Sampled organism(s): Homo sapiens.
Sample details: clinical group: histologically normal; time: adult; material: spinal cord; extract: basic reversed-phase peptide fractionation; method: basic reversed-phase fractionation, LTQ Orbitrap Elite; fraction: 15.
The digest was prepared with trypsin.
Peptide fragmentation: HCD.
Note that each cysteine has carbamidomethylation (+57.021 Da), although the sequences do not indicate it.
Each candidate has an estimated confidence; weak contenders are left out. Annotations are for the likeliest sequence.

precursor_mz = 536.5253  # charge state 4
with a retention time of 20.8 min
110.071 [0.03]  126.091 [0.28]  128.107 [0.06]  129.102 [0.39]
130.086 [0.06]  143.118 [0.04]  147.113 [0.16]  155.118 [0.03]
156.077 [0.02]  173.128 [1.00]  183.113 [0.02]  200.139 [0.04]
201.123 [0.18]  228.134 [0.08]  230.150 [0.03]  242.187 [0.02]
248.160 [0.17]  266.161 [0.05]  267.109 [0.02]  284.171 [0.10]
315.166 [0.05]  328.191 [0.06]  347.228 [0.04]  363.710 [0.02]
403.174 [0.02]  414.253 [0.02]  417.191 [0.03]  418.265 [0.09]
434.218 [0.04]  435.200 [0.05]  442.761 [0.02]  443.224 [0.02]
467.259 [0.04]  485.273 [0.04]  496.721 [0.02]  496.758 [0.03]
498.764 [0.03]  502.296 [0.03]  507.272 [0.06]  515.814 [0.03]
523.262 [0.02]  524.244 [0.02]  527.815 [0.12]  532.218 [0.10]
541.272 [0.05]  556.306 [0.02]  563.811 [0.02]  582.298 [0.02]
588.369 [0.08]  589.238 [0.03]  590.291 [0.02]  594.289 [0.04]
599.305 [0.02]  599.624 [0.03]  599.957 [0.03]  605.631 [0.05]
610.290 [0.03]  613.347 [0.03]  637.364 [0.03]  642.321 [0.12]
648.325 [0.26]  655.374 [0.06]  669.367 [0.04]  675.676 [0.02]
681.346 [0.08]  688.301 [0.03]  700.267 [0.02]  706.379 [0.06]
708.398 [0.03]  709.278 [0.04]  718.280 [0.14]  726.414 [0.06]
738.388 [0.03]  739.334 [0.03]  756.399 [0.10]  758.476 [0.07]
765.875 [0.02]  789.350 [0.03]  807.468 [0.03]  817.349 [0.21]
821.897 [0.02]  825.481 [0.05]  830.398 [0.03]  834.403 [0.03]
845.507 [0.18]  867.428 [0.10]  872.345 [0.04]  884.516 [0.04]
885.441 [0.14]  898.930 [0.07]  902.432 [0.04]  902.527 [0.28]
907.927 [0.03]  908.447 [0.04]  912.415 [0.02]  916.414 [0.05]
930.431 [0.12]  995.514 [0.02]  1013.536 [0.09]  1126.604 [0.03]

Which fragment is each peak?
110.071 -> immonium H, 129.102 -> y1-H2O, 130.086 -> y1-NH3, 147.113 -> y1, 173.128 -> a2, 183.113 -> b2-H2O, 201.123 -> b2, 266.161 -> y2-H2O, 284.171 -> y2, 403.174 -> internal-MRD, 417.191 -> internal-EMR, 434.218 -> y7-H2O^2, 443.224 -> y7^2, 507.272 -> y8^2, 523.262 -> y4-H2O, 524.244 -> y4-NH3, 532.218 -> internal-EMRD, 541.272 -> y4, 563.811 -> y9^2, 613.347 -> y10^2, 648.325 -> y16^3, 669.367 -> y5, 681.346 -> y17^3, 706.379 -> y12^2, 738.388 -> y6-H2O, 756.399 -> y6, 789.350 -> b7, 867.428 -> y7-H2O, 885.441 -> y7, 1013.536 -> y8

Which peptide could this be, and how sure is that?
TVEMRDGEVIKESKQEHK
Certainty: 99%

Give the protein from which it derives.
Glial fibrillary acidic protein (GFAP, P14136), residues 412 to 429.

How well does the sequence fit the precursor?
Computed m/z 536.5258, giving -0.8 ppm error.